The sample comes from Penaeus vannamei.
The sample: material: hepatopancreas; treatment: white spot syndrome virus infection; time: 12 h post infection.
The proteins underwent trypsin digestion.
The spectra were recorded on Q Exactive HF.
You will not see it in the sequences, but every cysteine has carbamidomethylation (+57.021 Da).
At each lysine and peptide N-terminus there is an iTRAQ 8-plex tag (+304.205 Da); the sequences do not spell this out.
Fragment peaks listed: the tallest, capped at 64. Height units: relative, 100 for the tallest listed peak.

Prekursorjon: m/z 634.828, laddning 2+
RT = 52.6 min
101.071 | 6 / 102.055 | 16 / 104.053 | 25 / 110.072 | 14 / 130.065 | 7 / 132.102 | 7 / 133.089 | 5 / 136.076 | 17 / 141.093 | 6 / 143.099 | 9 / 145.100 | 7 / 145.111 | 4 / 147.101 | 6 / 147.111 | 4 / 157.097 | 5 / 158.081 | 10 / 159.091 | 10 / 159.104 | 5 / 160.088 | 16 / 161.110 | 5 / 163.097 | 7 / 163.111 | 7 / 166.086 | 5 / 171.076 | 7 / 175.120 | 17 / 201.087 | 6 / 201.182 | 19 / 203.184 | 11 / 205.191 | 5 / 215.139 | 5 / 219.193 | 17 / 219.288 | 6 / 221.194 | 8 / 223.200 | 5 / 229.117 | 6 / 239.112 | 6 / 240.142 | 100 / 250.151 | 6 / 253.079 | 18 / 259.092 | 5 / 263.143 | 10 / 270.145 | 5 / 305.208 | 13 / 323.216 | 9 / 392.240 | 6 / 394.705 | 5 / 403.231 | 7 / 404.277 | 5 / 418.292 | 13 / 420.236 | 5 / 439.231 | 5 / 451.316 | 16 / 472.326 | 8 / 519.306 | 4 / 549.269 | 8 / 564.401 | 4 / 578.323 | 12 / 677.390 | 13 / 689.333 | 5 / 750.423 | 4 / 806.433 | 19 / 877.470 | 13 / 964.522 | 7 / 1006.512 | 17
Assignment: SWVEAEML
Estimated confidence: 0.99
Competing matches: none
Formula: C50[13C]7H89N12[15N]O17S
Share of listed intensity explained: 22%
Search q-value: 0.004
Source protein: U5 small nuclear ribonucleoprotein 200 kDa helicase (C7M84_022052, A0A3R7Q335)
Position in protein: 230-237
Organism: Penaeus vannamei
Marked peaks: 132.102: y1, 263.143: y2, 392.240: b1, 578.323: b2, 677.390: b3, 806.433: b4, 877.470: b5, 1006.512: b6, 102.055: imm(E), 104.053: imm(M), 159.091: imm(W)